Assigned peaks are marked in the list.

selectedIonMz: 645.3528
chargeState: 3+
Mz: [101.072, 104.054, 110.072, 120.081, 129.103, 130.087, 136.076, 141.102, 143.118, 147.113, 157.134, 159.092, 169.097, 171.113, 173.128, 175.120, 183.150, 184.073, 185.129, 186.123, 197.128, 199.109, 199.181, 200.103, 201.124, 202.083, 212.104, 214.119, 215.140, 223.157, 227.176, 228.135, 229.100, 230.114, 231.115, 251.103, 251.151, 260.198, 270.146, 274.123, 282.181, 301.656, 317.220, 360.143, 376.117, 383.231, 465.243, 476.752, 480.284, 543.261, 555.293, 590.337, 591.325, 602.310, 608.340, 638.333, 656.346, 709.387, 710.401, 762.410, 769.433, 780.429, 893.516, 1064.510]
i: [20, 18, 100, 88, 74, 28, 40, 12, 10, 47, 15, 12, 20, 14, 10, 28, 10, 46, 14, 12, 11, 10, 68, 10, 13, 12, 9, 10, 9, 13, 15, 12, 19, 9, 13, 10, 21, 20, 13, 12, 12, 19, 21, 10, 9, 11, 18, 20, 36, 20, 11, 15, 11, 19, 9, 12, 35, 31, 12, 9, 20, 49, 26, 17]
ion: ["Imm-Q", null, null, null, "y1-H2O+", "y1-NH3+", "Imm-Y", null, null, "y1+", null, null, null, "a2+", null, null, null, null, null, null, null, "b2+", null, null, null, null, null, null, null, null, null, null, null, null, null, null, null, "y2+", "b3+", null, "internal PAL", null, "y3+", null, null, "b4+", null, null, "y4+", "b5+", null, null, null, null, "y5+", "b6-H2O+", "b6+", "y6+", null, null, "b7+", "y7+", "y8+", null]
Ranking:
#1 TPALC[Carbamidomethyl]LINSAIATQYGLK, probability 0.99
PTMs: carbamidomethylation on C5; Theoretical neutral mass: 1933.0343 Da; Matched intensity: 40%; Bonds covered: 14 of 17; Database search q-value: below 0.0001; Source protein: Chromatin remodeling complex subunit (NCU08840, Q7S8X5); Organism: Neurospora crassa; Residues whose order the peaks leave open: T1-P2, N8-A10

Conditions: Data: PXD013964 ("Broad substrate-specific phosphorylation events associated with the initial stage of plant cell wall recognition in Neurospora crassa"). The material is from Neurospora crassa. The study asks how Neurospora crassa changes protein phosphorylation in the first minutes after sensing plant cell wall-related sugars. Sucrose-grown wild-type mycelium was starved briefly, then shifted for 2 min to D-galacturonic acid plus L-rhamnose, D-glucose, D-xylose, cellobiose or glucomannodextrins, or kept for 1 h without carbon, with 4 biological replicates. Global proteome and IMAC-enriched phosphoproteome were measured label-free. The enzyme used for digestion was trypsin. For these measurements the instrument was Q Exactive.